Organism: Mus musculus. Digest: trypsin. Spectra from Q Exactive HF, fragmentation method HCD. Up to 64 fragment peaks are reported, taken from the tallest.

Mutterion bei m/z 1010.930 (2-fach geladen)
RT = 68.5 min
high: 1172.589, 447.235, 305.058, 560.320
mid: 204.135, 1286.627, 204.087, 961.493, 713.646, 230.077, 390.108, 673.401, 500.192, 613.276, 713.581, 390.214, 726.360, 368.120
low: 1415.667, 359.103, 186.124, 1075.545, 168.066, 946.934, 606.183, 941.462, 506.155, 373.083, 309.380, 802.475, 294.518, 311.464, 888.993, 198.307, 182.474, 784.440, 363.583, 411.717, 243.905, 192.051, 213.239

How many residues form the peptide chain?
17 residues long.

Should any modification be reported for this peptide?
Yes. What should be reported: carbamidomethylation on C3 and carbamidomethylation on C10.

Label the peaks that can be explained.
204.135 y2 +GK, 390.214 y3 +W, 447.235 y4 +G, 560.320 y5 +L, 673.401 y6 +I, 961.493 y8 +C[Carbamidomethyl]Q, 1075.545 y9 +N, 1172.589 y10 +P, 1286.627 y11 +N, 1415.667 y12 +E, 230.077 b2 +ND, 390.108 b3 +C[Carbamidomethyl], 606.183 b5 +SE, 186.124 y2-H2O, 784.440 y7-NH3, 373.083 b3-NH3, 500.192 internal PNC[Carbamidomethyl]Q, 506.155 internal C[Carbamidomethyl]SEE, 613.276 internal PNC[Carbamidomethyl]QI, 726.360 internal PNC[Carbamidomethyl]QIL

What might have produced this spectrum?
NDC[Carbamidomethyl]SEENPNC[Carbamidomethyl]QILGWGK [near certain, 99%]

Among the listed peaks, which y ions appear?
y2, y3, y4, y5, y6, y8, y9, y10, y11 and y12.

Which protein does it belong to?
Kallikrein i (Klni, A0A1R3UGK6), residues 145 to 161 (not unique: other genes encoding it, 1).

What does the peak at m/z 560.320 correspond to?
At m/z 560.320 the ion is y5, which denotes the last 5 residues (LGWGK), charge 1+.

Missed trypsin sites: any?
No missed sites.